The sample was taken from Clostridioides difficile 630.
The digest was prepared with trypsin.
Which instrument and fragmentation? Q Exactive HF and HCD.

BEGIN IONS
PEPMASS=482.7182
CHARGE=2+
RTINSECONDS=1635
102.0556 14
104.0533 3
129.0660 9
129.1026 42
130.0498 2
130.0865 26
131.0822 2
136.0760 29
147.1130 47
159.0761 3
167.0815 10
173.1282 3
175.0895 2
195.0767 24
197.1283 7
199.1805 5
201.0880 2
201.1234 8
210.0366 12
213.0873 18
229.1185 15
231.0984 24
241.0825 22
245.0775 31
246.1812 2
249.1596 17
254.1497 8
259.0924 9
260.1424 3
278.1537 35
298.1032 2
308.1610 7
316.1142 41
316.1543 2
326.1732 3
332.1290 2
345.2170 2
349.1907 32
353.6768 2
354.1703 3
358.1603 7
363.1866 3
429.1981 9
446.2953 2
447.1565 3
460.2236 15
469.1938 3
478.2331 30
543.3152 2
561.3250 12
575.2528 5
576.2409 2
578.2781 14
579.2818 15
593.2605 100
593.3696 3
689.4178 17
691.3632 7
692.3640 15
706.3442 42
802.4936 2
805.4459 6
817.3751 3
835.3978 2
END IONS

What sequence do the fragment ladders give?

The precursor ion (m/z 482.7182, charge 2+) has a neutral mass of 963.422 Da.

Reading the y ions from the C-terminus, with water plus a proton (19.018) as the start:
y1 147.1130: +128.0952 = K
y2 278.1537: +131.0407 = M
y3 349.1907: +71.0370 = A
y4 478.2331: +129.0424 = E
y5 593.2605: +115.0274 = D
y6 706.3442: +113.0837 = L/I
Whole peptide (MH+) minus the last y ion: 258.08 = possibly E + E

From these steps alone: <gap 258.08>LDEAMK. Any L could be I.

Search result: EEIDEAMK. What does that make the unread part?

The gap of 258.08 is EE, calculated 258.085.
Whole peptide: calculated 963.422 Da, measured 963.422.

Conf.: confident
Peak identities:
y1 147.1130
y2 278.1537
y3 349.1907
y4 478.2331
y5 593.2605
y6 706.3442
y6^2 353.6768
b2 259.0924
y1-18 129.1026
y1-17 130.0865
y2-18 260.1424
y4-18 460.2236
y5-18 575.2528
y7-18 817.3751
b2-18 241.0825
b3-18 354.1703
b4-18 469.1938
a1 102.0556
a2 231.0984
internal EA 201.0880
internal ID-28 201.1234
internal ID 229.1185
internal DE 245.0775
internal DEA-18 298.1032
internal DEA 316.1142
internal EAM 332.1290
internal EID 358.1603
internal IDEA 429.1981
internal DEAM 447.1565
immonium M 104.0533